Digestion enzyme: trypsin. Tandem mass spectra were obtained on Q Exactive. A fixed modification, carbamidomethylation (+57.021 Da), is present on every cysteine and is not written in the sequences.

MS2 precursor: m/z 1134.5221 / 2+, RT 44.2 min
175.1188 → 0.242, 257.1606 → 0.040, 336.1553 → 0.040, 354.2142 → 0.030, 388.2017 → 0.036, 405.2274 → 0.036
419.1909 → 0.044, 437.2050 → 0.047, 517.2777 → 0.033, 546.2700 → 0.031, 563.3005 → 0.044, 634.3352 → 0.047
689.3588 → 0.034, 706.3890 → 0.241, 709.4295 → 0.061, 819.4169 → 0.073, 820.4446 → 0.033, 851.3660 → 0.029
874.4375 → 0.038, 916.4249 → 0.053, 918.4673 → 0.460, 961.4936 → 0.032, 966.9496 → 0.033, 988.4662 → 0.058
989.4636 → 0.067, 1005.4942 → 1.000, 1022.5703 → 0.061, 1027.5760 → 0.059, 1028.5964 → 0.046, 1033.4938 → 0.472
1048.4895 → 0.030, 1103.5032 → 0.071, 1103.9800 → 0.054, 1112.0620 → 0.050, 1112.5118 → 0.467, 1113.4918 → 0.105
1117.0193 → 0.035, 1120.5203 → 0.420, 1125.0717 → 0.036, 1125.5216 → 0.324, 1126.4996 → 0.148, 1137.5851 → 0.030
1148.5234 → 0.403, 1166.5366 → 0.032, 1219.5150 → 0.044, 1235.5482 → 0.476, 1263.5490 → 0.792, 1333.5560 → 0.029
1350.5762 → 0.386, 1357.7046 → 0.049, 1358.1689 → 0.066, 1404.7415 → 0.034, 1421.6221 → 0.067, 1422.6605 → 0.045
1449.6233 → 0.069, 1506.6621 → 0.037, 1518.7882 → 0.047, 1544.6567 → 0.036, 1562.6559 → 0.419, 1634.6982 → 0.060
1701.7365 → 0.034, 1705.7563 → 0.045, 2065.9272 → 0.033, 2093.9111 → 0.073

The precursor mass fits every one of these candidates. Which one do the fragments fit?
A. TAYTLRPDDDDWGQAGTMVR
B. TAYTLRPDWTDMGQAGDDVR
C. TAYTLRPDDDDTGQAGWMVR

Answer: A
The b and y ion matches total 25 for A, 11 for B and 19 for C.

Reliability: near certain
Ion assignments: y(1) = 175.12, y(3) = 405.23, y(5) = 563.30, y(6) = 634.34, y(8) = 819.42, y(9) = 1005.49, y(10) = 1120.52, y(11) = 1235.55, y(12) = 1350.58, y(14) = 1562.66, y(16)++ = 916.42, y(17)++ = 966.95, y(18)++ = 1048.49, b(3) = 336.16, b(4) = 437.21, b(6) = 706.39, b(8) = 918.47, b(9) = 1033.49, b(10) = 1148.52, b(11) = 1263.55, b(12) = 1449.62, b(13) = 1506.66, b(14) = 1634.70, b(15) = 1705.76, b(19) = 2093.91, y(2)-NH3 = 257.16, y(3)-NH3 = 388.20, y(5)-NH3 = 546.27, y(9)-NH3 = 988.47, y(10)-NH3 = 1103.50, y(12)-NH3 = 1333.56, y(14)-H2O = 1544.66, y(15)-NH3 = 1701.74, y(15)-NH3++ = 851.37, b(4)-H2O = 419.19, b(6)-NH3 = 689.36, a(19) = 2065.93, precursor-H2O++ = 1125.52, y(9)-NH3 isotope = 989.46